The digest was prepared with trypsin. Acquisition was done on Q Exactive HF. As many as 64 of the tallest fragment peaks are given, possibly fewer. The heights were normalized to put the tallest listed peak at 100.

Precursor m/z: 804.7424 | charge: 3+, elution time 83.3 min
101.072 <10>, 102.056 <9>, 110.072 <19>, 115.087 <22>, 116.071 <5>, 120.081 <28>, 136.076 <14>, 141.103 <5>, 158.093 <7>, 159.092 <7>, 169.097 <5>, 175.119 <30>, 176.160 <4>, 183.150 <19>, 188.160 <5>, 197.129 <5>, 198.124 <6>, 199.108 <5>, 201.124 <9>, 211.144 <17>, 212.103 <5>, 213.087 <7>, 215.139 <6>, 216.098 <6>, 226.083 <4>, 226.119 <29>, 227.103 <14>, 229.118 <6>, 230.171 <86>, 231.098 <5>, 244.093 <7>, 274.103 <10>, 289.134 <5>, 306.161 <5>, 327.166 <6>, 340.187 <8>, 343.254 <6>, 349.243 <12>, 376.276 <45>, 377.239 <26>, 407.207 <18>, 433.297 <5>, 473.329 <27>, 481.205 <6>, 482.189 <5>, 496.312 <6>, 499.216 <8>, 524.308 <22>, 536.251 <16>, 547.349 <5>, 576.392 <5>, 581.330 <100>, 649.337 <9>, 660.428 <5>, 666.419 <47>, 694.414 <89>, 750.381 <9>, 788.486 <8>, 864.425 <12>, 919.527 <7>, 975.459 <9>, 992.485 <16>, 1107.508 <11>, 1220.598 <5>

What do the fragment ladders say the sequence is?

Taking the precursor at m/z 804.7424 with its charge of 3+, we get a neutral mass of 2411.205 Da.

The y ladder begins at 19.018 (water plus a proton) and is read from the C-terminus:
y1 175.119: +156.101 = R
y2 306.161: +131.042 = M
y3 407.207: +101.046 = T
y4 536.251: +129.044 = E
y5 649.337: +113.086 = L/I
y6 750.381: +101.044 = T
y7 864.425: +114.044 = N
y8 992.485: +128.060 = Q
y9 1107.508: +115.023 = D
y10 1220.598: +113.090 = L/I
How far from the last y ion to MH+? 1191.61 = residues not identified by this step

b series, N-terminal end first, starting from the mass of a proton (1.007):
b1 377.239: +376.232 = F with the terminal +229.16
b2 524.308: +147.069 = F
b3 581.330: +57.022 = G
b4 694.414: +113.084 = L/I
b6 919.527: +225.113 = a gap (could be P + Q, in either order)

Across the two ladders, b 919.527 to the complement of y 1220.598: 273.09 = a gap (could be C(+57.02) + L/I, or S + W, in either order)

What the steps support is (+229.16)-FFGL(225.113 Da)(273.09 Da)LDQNTLETMR; they leave the rest open. Each L may be isoleucine.

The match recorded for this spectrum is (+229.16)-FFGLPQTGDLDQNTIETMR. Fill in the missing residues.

The gap of 225.113 is PQ, calculated 225.111.
The gap of 273.09 is TGD, calculated 273.096.
Total: 2411.199 Da calculated, 2411.205 Da from the precursor.

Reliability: firm
Fragment ions:
- immonium Q, 101.072
- immonium E, 102.056
- immonium F, 120.081
- y1-NH3, 158.093
- y1, 175.119
- LP-CO internal, 183.150
- TI-H2O internal, 197.129
- PQ-CO internal, 198.124
- DL-CO internal, 201.124
- LP internal, 211.144
- ET-H2O internal, 213.087
- TI internal, 215.139
- NT internal, 216.098
- PQ internal, 226.119
- DL internal, 229.118
- intact tag, 230.171
- ET internal, 231.098
- DQ internal, 244.093
- TGD internal, 274.103
- y2-NH3, 289.134
- y2, 306.161
- PQT internal, 327.166
- a1, 349.243
- b1, 377.239
- y3, 407.207
- a2, 496.312
- PQTGD internal, 499.216
- b2, 524.308
- y4, 536.251
- b3, 581.330
- y5, 649.337
- a4, 666.419
- b4, 694.414
- y6, 750.381
- y7, 864.425
- b6, 919.527
- y8-NH3, 975.459
- y8, 992.485
- y9, 1107.508
- y10, 1220.598